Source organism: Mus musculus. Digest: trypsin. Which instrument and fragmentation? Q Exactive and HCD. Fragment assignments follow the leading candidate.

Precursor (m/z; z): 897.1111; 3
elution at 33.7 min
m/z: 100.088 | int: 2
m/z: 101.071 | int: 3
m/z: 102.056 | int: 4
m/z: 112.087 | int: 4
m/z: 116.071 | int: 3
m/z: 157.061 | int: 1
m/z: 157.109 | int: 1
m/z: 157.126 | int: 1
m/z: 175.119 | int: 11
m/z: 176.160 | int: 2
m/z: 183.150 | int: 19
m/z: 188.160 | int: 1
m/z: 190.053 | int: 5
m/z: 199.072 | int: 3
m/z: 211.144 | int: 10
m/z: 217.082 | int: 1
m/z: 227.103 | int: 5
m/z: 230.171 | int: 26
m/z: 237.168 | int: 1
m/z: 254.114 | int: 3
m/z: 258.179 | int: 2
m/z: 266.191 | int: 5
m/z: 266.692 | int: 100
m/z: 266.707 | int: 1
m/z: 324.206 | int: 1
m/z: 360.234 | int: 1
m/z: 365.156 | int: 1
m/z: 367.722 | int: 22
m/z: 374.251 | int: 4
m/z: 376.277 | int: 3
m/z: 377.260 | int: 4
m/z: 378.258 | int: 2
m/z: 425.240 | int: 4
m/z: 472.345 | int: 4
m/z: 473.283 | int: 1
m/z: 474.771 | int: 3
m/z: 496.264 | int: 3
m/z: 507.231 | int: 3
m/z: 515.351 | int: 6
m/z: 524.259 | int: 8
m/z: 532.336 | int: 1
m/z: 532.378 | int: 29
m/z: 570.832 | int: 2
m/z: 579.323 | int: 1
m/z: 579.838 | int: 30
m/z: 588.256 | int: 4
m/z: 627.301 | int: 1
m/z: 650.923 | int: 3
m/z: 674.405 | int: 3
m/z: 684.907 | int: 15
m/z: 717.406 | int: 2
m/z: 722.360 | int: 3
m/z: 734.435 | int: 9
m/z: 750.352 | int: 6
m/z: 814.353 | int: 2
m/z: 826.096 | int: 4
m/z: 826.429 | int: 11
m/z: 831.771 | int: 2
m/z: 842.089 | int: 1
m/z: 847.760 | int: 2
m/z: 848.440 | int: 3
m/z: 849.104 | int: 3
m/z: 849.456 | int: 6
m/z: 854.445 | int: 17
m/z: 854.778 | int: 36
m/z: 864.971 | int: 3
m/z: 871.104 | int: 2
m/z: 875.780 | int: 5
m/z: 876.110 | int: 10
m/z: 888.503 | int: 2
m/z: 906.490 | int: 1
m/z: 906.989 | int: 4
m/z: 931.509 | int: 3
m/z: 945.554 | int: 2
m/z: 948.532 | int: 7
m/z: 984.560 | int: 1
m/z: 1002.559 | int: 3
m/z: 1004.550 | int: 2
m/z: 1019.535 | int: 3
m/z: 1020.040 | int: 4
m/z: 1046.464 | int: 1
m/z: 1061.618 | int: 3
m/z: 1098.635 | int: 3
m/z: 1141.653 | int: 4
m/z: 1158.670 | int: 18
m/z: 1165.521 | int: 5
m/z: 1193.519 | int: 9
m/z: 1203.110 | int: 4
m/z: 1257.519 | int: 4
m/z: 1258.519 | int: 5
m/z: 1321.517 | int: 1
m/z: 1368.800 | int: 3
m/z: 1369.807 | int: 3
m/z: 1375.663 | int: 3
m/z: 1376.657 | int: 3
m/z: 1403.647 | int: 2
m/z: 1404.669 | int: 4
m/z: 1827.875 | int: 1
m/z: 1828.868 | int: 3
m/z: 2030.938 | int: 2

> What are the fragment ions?
  175.119 y1 +R
  532.378 y2 +K(+229.16)
  266.692 y2 2+
  324.206 y3 2+ +D
  734.435 y4 +S
  367.722 y4 2+
  849.456 y5 +D
  425.240 y5 2+
  948.532 y6 +V
  474.771 y6 2+
  1061.618 y7 +I
  1158.670 y8 +P
  579.838 y8 2+
  1368.800 y10 +PL
  684.907 y10 2+
  864.971 y14 2+
  190.053 b1 +(+42.01)-M(+15.99)
  588.256 b4 +QNR
  814.353 b6 +PE
  1321.517 b11
  157.109 y1-H2O
  515.351 y2-NH3
  258.179 y2-NH3 2+
  717.406 y4-NH3
  931.509 y6-NH3
  1141.653 y8-NH3
  570.832 y8-H2O 2+
  254.114 b2-CH4SO
  524.259 b4-CH4SO
  750.352 b6-CH4SO
  1257.519 b11-CH4SO
  875.780 prec-CH4SO 3+
  183.150 int. PL-CO
  199.072 int. SE-H2O
  211.144 int. PL
  217.082 int. SE
  227.103 int. PE
  496.264 int. QNRP
  627.301 int. PIVDSD
  101.071 imm. Q
  102.056 imm. E
  112.087 imm. R-NH3
  230.171 cleaved tag
  876.110 prec-CH4SO 3+ isotope
  1258.519 b11-CH4SO isotope
  1369.807 y10 isotope

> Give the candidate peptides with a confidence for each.
(+42.01)-M(+15.99)QNRPEM(+15.99)GSSEPLPIVDSDK(+229.16)R (prob. 0.99)

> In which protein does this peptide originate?
non-specific serine/threonine protein kinase (Mknk1, Q3U1I8), residues 1 to 21.